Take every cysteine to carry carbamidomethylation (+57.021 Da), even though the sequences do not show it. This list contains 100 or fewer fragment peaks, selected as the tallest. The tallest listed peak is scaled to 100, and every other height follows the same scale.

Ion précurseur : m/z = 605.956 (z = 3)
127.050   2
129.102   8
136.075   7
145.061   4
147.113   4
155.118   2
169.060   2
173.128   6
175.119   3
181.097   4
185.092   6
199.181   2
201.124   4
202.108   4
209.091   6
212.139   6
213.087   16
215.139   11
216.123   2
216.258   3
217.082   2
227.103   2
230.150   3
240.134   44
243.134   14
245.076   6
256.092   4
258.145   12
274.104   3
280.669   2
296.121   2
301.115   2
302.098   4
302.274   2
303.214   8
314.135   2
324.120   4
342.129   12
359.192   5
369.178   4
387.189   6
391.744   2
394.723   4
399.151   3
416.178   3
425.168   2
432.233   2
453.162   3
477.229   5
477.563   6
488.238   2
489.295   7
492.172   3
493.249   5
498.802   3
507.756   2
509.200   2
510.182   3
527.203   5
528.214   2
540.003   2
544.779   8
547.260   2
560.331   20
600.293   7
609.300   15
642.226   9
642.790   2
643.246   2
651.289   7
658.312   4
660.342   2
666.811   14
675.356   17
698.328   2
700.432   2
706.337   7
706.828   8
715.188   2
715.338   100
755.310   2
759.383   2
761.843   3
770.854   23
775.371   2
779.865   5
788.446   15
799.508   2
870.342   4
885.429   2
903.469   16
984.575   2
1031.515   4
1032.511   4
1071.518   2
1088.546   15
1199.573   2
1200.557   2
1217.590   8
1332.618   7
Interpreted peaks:
- b2-H2O, 127.050
- y1-H2O, 129.102
- b2, 145.061
- y1, 147.113
- SI-CO internal, 173.128
- PD-CO internal, 185.092
- SI internal, 201.124
- EP-H2O internal, 209.091
- PD internal, 213.087
- IE-CO internal, 215.139
- DE-CO internal, 217.082
- EP internal, 227.103
- a3, 230.150
- b3-H2O, 240.134
- IE internal, 243.134
- DE internal, 245.076
- b3, 258.145
- y4(2+), 280.669
- GQD internal, 301.115
- DEG internal, 302.098
- y2, 303.214
- EPD-H2O internal, 324.120
- EPD internal, 342.129
- a4, 359.192
- b4-H2O, 369.178
- b4, 387.189
- y6(2+), 394.723
- PDEG internal, 399.151
- y3, 489.295
- y8-NH3(2+), 507.756
- y9(2+), 544.779
- y4, 560.331
- y10-H2O(2+), 600.293
- y10(2+), 609.300
- y11(2+), 666.811
- y5, 675.356
- y12-H2O(2+), 706.337
- y12-NH3(2+), 706.828
- y12(2+), 715.338
- y13-H2O(2+), 770.854
- y13(2+), 779.865
- y6, 788.446
- y7, 903.469
- y9-NH3, 1071.518
- y9, 1088.546
- y10-H2O, 1199.573
- y10-NH3, 1200.557
- y10, 1217.590
- y11, 1332.618
Match: GSIEPDEGQDLDAWRK
Conf.: 99%
Modified residues: none
Formula: C77H118N22O29
Matched intensity: 77%
Source protein: Plastid lipid-associated protein/fibrillin conserved domain-containing protein (Esi_0033_0059, D7FXJ9)
Taxon: Ectocarpus siliculosus

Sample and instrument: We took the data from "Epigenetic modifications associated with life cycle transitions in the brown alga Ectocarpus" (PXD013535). Sample origin: Ectocarpus siliculosus. Sample details: strain: Ec32; material: histones from isolated nuclei; extract: acid-extracted histones, SDS-PAGE gel band, protease digest. The proteins had been digested by trypsin. The spectra come from Q Exactive HF-X, and fragmentation was by HCD.